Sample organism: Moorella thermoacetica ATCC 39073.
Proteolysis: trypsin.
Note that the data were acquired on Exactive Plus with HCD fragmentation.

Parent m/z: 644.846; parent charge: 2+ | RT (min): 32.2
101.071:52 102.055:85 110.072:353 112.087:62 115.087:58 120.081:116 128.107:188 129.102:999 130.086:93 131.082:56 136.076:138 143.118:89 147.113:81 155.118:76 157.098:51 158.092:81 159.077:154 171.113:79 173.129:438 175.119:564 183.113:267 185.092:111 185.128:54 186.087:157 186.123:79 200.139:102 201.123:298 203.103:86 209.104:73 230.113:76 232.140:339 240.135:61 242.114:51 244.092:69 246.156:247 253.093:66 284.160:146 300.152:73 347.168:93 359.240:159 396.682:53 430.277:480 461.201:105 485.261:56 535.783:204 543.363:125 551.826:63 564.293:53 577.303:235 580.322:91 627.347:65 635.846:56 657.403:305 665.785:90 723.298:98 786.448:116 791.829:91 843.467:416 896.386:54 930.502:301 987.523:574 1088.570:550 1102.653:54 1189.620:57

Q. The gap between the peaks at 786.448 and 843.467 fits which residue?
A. The residue mass of glycine (G) is 57.021, which matches the gap of 57.019.

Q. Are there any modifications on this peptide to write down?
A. No, nothing to report.

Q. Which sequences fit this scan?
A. VTTGSGENIALAR
Estimated confidence: 0.99

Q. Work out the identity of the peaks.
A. 102.055: Imm-E | 112.087: Imm-R-NH3 | 131.082: internal TG-CO | 158.092: y1-NH3 | 159.077: internal TG | 173.129: a2 | 175.119: y1 | 183.113: b2-H2O | 185.092: internal TT-H2O | 185.128: internal IA | 201.123: b2 | 203.103: internal TT | 244.092: internal EN | 246.156: y2 | 284.160: b3-H2O | 359.240: y3 | 430.277: y4 | 485.261: y10-H2O(2+) | 535.783: y11-H2O(2+) | 543.363: y5 | 635.846: precursor-H2O(2+) | 657.403: y6 | 786.448: y7 | 843.467: y8 | 930.502: y9 | 987.523: y10 | 1088.570: y11 | 1189.620: y12

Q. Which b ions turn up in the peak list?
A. b2.